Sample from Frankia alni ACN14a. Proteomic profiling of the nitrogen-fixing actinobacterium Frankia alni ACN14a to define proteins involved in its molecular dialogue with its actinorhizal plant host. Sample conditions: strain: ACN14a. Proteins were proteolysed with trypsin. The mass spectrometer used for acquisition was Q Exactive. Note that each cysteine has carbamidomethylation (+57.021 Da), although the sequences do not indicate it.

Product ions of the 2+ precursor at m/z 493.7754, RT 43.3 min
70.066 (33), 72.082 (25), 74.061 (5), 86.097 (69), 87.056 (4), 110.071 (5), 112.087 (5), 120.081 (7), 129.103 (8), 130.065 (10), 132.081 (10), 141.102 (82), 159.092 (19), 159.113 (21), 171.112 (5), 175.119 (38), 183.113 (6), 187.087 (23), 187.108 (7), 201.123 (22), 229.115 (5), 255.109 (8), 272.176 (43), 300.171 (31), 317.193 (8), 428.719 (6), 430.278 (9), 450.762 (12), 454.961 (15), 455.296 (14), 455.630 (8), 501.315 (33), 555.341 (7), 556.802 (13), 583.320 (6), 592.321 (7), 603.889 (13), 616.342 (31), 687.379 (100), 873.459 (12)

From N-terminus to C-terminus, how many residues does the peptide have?
9 residues long.

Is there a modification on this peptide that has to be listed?
No modifications to list.

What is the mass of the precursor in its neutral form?
First m/z − 1.00728, then × 2: 985.536 Da.

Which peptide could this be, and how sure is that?
LWADAIAAR (very high, 99%)

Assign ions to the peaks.
y1 +R (175.119); y3 +AA (317.193); y4 +I (430.278); y5 +A (501.315); y6 +D (616.342); y7 +A (687.379); y8 +W (873.459); b2 +LW (300.171); y8-NH3++ (428.719); a2 (272.176); imm. L/I (86.097); imm. R-NH3 (112.087); imm. W (159.092)

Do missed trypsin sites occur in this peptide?
Missed sites: 0.

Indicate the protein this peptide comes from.
TetR-family transcriptional regulator (FRAAL3566, Q0RJV1), residues 145 to 153.

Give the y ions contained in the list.
y1, y3, y4, y5, y6, y7 and y8.